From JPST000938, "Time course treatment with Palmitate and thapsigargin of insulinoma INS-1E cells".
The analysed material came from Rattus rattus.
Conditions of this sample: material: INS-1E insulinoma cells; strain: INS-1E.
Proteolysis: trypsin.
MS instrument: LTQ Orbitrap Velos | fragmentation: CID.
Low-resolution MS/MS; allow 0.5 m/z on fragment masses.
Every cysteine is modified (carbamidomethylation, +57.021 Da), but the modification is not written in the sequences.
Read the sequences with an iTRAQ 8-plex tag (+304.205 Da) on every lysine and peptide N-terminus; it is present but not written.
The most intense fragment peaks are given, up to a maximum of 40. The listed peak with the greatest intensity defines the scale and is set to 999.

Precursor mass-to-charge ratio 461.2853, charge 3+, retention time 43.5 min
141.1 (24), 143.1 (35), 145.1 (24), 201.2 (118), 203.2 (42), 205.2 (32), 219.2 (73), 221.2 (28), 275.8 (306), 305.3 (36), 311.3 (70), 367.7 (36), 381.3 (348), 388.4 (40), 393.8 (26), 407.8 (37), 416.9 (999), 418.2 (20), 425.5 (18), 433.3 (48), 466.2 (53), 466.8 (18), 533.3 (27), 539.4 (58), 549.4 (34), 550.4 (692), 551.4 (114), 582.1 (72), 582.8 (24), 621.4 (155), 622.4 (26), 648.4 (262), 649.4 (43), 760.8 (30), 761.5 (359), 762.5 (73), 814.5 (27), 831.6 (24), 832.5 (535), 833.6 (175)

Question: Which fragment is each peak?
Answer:
mz,ion
275.8,y2^2
311.3,y3^2
381.3,b4^2
407.8,b5-18^2
416.9,b5^2
433.3,y1-18
533.3,b2
550.4,y2
551.4,y2 13C
621.4,y3
622.4,y3 13C
648.4,b3
649.4,b3 13C
761.5,b4
762.5,b4 13C
814.5,b5-18
832.5,b5
833.6,b5 13C

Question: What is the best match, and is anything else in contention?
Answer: DLDLAVK (high)

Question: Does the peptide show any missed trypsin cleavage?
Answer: There are none.